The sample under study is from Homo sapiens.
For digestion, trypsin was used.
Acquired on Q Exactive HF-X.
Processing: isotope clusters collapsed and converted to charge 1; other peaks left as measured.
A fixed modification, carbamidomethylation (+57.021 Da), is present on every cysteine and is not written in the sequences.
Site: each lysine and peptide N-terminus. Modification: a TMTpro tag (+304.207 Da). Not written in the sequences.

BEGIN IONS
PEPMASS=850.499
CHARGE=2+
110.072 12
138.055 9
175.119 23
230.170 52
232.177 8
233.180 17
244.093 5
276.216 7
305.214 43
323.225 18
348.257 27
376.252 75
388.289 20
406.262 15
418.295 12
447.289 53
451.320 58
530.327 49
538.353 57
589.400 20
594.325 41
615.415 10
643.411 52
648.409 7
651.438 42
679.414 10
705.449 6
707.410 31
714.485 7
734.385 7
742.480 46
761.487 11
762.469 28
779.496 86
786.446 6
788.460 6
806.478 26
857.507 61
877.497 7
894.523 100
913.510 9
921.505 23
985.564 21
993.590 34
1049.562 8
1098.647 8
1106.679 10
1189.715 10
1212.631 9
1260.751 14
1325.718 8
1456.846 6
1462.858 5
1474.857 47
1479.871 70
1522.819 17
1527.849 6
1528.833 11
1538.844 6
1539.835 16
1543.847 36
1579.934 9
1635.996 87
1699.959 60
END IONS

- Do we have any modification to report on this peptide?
  Modified: yes (oxidation on M3 and deamidation on N6).

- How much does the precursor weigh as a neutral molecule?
  M = (m/z − 1.00728) × 2 = 1698.983 Da.

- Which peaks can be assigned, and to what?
  y1+ +K = 451.32, y2+ +S = 538.35, y3+ +L = 651.44, y4+ +Q = 779.50, y5+ +N[+0.9840] = 894.52, y6+ +V = 993.59, y7+ +I = 1106.68, b1+ +A = 376.25, b2+ +A = 447.29, b3+ +M[+15.9949] = 594.33, b4+ +I = 707.41, b5+ +V = 806.48, b6+ +N[+0.9840] = 921.51, b7+ +Q = 1049.56, y4-H2O+ = 761.49, y4-NH3+ = 762.47, y5-NH3+ = 877.50, y8-CH4SO+ = 1189.72, y9-CH4SO+ = 1260.75, b3-CH4SO+ = 530.33, b4-CH4SO+ = 643.41, b5-CH4SO+ = 742.48, b5-H2O+ = 788.46, b6-CH4SO+ = 857.51, b7-CH4SO+ = 985.56, b8-CH4SO+ = 1098.65, a1+ = 348.26, a4+ = 679.41, int(N[+0.9840]Q) = 244.09, intact tag = 305.21

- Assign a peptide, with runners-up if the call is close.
  AAM[+15.9949]IVN[+0.9840]QLSK (99%)

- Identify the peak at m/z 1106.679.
  The ion at m/z 1106.679 is y7+, corresponding to the last 7 residues (IVNQLSK), charge 1+.

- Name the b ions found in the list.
  b1, b2, b3, b4, b5, b6 and b7.